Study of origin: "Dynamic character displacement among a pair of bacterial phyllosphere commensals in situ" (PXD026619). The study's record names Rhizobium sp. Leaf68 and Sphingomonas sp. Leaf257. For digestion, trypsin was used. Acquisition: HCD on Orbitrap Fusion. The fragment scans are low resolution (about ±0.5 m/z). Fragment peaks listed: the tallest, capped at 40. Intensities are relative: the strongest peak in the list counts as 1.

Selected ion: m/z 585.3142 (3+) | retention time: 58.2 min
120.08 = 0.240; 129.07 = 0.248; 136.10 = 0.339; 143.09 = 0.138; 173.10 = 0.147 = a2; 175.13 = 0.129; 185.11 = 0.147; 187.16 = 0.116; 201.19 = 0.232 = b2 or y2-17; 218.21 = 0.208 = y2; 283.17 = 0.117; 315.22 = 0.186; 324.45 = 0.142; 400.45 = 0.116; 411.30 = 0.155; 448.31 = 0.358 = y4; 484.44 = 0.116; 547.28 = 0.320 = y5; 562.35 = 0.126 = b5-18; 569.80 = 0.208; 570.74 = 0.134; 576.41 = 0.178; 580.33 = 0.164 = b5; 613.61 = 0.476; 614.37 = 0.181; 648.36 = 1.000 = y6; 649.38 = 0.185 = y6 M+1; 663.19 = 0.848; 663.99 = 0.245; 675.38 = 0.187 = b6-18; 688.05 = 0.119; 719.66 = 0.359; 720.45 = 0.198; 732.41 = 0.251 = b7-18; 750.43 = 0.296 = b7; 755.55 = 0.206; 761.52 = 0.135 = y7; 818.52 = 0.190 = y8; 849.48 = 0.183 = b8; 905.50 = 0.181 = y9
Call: EALHEIGVSGITVTEAK (prob. 0.99)
Precursor error: -2.9 ppm
Explained intensity: 44%
Cleavages seen: 9 of 16
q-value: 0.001
Source protein: Nitrogen regulatory protein P-II (HKX05_18675, A0A147J2S6)
Location: 18-34
Observed mass: 1752.921 Da
Residues whose order the peaks leave open: E1-E5, I6-G7, T14-E15, A16-K17